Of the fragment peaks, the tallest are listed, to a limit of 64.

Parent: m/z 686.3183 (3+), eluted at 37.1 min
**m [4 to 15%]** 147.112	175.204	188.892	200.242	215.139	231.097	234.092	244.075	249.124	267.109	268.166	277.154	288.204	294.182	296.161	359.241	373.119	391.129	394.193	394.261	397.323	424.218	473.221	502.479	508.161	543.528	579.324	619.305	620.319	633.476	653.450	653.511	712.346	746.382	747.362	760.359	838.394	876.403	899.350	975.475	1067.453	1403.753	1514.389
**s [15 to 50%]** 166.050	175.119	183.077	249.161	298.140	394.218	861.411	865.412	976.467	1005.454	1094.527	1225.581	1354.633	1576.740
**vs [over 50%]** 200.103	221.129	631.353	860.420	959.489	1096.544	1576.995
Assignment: AQC[Carbamidomethyl]TELEEHVNDQLQSR
Estimated confidence: 99%
PTMs: carbamidomethylation on C3
Chemical formula: C82H133N27O33S
Precursor mass error: +2.5 ppm
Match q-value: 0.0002
Protein's organism: Schistosoma mansoni
Explained peaks: y1 175.119; y5 631.353; y6 746.382; y7 860.420; y8 959.489; y9 1096.544; y10 1225.581; y11 1354.633; b2 200.103; b2-NH3 183.077; int(C[Carbamidomethyl]TE-H2O) 373.119; int(C[Carbamidomethyl]TE) 391.129; int(TELE) 473.221

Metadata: The sample analysed here came from Schistosoma mansoni. Experimental condition: material: esophageal fragment; time: adult, 45 days after mouse infection. Enzyme: trypsin.